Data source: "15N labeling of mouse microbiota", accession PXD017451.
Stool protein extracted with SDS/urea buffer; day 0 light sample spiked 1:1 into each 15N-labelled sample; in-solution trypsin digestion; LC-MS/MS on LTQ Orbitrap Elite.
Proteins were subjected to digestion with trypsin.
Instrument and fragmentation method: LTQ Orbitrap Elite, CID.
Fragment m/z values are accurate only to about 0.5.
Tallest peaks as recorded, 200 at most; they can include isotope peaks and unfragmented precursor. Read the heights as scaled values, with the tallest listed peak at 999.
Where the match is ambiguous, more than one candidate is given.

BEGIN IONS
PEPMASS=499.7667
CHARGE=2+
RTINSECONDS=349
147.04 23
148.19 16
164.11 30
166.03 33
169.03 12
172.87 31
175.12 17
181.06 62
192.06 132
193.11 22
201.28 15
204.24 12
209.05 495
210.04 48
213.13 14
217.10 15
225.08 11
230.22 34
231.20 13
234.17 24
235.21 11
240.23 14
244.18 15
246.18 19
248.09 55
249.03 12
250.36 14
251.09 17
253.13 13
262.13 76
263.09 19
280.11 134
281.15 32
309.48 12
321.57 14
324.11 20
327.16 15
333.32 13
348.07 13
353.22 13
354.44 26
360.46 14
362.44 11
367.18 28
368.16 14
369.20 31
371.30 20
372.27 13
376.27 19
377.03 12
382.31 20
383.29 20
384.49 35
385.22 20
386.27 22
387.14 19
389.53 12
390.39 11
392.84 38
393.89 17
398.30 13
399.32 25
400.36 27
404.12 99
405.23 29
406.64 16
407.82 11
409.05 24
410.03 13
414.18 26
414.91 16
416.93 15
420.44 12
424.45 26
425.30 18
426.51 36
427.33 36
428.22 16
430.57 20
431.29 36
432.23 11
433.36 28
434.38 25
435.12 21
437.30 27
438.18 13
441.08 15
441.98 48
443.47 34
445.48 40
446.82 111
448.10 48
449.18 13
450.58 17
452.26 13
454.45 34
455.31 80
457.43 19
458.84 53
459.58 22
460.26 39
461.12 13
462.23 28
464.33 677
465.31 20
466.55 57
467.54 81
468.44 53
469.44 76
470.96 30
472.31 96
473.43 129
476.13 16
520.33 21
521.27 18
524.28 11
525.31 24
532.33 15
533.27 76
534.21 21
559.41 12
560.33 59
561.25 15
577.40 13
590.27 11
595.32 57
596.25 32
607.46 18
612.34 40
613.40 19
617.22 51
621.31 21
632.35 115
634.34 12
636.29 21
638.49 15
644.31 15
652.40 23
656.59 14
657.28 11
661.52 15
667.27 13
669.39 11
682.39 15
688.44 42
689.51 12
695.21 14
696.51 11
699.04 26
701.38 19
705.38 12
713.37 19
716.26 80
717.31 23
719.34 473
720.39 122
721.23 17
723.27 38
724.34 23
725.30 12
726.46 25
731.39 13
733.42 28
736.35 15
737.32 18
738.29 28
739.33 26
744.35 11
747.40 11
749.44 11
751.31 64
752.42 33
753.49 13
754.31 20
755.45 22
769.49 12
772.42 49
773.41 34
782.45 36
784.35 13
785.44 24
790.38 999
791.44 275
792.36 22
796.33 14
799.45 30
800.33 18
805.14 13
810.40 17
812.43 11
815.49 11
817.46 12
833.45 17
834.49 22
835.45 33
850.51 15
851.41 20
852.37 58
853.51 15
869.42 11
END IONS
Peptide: AHASVEGVTK (prob. 99%)
Elemental formula: C42H71N13O15
Theoretical neutral mass: 997.5193 Da
Cleavages seen: 8 of 9
Peak labels:
147.04 y1+
248.09 y2+
404.12 y4+
533.27 y5+
632.35 y6+
719.34 y7+
790.38 y8+
464.33 y9++
209.05 b2+
280.11 b3+
367.18 b4+
595.32 b6+
751.31 b8+
852.37 b9+
772.42 y8-H2O+
192.06 b2-NH3+
262.13 b3-H2O+
181.06 a2+
405.23 y4+ iso1
534.21 y5+ iso1
720.39 y7+ iso1
752.42 b8+ iso1
791.44 y8+ iso1
853.51 b9+ iso1